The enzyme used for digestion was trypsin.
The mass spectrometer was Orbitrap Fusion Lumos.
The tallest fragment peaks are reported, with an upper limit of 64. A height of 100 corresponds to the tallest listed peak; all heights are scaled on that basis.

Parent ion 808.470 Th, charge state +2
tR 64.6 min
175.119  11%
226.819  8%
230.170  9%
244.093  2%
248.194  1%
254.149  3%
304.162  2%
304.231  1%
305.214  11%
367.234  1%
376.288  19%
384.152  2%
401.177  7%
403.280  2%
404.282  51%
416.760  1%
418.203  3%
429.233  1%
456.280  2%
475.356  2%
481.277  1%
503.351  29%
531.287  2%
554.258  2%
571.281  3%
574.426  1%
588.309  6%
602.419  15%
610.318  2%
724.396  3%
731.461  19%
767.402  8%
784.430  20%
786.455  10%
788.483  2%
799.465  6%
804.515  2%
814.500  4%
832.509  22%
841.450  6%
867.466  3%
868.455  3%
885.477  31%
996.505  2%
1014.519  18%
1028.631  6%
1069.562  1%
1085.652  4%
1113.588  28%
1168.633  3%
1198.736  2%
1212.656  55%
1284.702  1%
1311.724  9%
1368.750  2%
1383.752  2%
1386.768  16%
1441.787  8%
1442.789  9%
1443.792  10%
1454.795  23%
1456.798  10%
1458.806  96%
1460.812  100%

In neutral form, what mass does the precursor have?
Mass (neutral) 1614.925 Da, computed as (m/z − 1.00728) × 2.

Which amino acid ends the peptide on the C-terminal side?
Arginine (R)

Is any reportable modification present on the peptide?
Yes, this peptide has a TMTpro tag on the N-terminus.

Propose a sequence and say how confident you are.
(tmtpro)-VVVETPVGLNER (almost certain, 99%)

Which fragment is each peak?
175.119: y(1); 304.162: y(2); 418.203: y(3); 531.287: y(4); 588.309: y(5); 784.430: y(7); 885.477: y(8); 1014.519: y(9); 1113.588: y(10); 1212.656: y(11); 404.282: b(1); 503.351: b(2); 602.419: b(3); 731.461: b(4); 832.509: b(5); 1028.631: b(7); 1085.652: b(8); 1198.736: b(9); 401.177: y(3)-NH3; 571.281: y(5)-NH3; 767.402: y(7)-NH3; 867.466: y(8)-H2O; 868.455: y(8)-NH3; 996.505: y(9)-H2O; 814.500: b(5)-H2O; 376.288: a(1); 475.356: a(2); 574.426: a(3); 804.515: a(5); 799.465: p-H2O++; 244.093: int(NE); 254.149: int(PVG); 367.234: int(PVGL); 429.233: int(VVET); 481.277: int(PVGLN); 610.318: int(PVGLNE); 305.214: intact tag